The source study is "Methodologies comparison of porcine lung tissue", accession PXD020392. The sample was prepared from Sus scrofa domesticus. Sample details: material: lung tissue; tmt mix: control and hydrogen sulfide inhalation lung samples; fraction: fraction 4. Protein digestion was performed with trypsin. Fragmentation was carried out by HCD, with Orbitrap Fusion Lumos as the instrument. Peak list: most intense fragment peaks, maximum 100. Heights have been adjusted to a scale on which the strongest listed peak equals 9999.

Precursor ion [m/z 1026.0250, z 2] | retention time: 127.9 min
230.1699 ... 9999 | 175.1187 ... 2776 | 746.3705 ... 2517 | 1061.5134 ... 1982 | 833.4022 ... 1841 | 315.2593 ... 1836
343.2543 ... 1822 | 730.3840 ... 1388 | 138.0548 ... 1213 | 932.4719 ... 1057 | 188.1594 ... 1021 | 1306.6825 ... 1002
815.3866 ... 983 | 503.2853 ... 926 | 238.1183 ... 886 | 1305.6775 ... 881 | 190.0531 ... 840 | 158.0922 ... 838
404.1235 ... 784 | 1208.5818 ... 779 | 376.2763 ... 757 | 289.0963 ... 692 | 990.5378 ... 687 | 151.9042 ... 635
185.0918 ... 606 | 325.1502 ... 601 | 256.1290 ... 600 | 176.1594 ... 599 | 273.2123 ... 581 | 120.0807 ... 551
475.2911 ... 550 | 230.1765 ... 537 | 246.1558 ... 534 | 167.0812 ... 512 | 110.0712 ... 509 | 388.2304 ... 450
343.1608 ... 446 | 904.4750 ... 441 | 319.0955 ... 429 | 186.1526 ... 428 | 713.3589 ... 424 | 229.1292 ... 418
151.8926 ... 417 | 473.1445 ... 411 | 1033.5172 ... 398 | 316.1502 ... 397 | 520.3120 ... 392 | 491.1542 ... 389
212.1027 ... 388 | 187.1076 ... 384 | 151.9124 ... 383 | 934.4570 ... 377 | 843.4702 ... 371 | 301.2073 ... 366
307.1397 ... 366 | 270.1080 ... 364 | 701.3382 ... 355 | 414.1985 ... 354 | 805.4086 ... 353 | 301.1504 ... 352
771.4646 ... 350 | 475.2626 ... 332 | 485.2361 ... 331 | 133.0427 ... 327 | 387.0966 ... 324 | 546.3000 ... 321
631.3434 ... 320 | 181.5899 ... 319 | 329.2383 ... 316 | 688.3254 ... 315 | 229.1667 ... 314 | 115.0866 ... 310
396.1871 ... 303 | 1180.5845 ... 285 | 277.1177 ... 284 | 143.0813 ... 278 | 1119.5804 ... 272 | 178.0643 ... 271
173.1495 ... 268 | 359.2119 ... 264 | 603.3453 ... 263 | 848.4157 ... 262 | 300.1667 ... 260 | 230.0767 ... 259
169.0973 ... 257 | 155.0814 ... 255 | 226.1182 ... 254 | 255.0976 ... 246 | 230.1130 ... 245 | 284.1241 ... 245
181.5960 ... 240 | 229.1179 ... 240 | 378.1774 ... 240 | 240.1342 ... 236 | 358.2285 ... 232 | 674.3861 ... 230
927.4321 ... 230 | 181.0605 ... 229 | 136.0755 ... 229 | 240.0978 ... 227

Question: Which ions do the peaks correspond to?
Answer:
175.1187 y(1)
246.1558 y(2)
388.2304 y(4)
475.2626 y(5)
546.3000 y(6)
730.3840 y(8)
843.4702 y(9)
990.5378 y(10)
1119.5804 y(11)
1305.6775 y(13)
343.2543 b(1)
503.2853 b(2)
631.3434 b(3)
746.3705 b(4)
833.4022 b(5)
932.4719 b(6)
1061.5134 b(7)
1208.5818 b(8)
158.0922 y(1)-17
229.1292 y(2)-17
300.1667 y(3)-17
713.3589 y(8)-17
815.3866 b(5)-18
315.2593 a(1)
475.2911 a(2)
603.3453 a(3)
805.4086 a(5)
904.4750 a(6)
1033.5172 a(7)
1180.5845 a(8)
212.1027 int ASA-18
230.1130 int ASA
238.1183 int PSA-18
256.1290 int PSA
301.1504 int ASAA
316.1502 int SVE
343.1608 int PSAS
404.1235 int C[Carbamidomethyl]QD
414.1985 int PSASA
485.2361 int PSASAA
491.1542 int C[Carbamidomethyl]QDS
120.0807 imm(F)
133.0427 imm(C(cam))
230.1699 cleaved tag
1306.6825 y(13)+i

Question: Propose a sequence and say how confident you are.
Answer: [TMT6plex]-LC[Carbamidomethyl]QDSVEFLPSASAAAR (confidence 0.99)

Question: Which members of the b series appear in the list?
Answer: b1, b2, b3, b4, b5, b6, b7 and b8.

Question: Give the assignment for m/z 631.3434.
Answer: Peak m/z 631.3434 -> b(3): the first 3 residues (LCQ), charge 1+.